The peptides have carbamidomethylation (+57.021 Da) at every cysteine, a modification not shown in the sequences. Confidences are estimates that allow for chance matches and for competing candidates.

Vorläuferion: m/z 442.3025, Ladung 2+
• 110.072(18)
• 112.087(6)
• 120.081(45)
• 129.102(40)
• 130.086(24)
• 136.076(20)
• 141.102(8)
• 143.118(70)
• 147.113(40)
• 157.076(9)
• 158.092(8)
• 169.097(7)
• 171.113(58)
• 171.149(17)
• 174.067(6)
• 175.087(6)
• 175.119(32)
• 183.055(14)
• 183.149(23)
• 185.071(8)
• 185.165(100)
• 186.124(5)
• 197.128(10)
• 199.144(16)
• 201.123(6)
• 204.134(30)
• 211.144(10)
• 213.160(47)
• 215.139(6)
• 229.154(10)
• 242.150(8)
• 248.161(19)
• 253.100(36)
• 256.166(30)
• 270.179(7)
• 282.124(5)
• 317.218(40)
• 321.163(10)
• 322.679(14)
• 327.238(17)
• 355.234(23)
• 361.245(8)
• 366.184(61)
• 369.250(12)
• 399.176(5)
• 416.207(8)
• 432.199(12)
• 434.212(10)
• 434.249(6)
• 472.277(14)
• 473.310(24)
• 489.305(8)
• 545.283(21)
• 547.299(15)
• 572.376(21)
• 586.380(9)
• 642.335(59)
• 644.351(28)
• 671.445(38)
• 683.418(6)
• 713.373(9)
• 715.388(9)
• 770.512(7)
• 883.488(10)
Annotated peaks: y1 147.113; y2 204.134; y3 317.218; y5 473.310; y6 572.376; y7 671.445; y8 770.512; b2 213.160; y1-H2O 129.102; y1-NH3 130.086; y2-H2O 186.124; a2 185.165; internal VVG 256.166; internal GVI 270.179; internal VVVG 355.234; internal VGVI 369.250
Sequences that fit:
- IVVVGVIGK (confidence 99%)
Modifications: none | Formula: C42H78N10O10 | Calculated mass: 882.5902 Da | Backbone bonds with an ion: 7 of 8 | Observed mass: 882.590 Da | Order not shown by the fragments: G5-V6

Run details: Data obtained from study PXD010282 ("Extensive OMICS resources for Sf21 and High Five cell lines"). The study's record names Spodoptera frugiperda and Trichoplusia ni. Sample details: strain: Sf21; material: cells; extract: tryptic peptides, high pH reversed-phase prefractionated; method: MaxQuant Andromeda peak list, HCD FTMS. enzyme=trypsin. Fragments with a clear isotope pattern were recalculated as singly charged ions.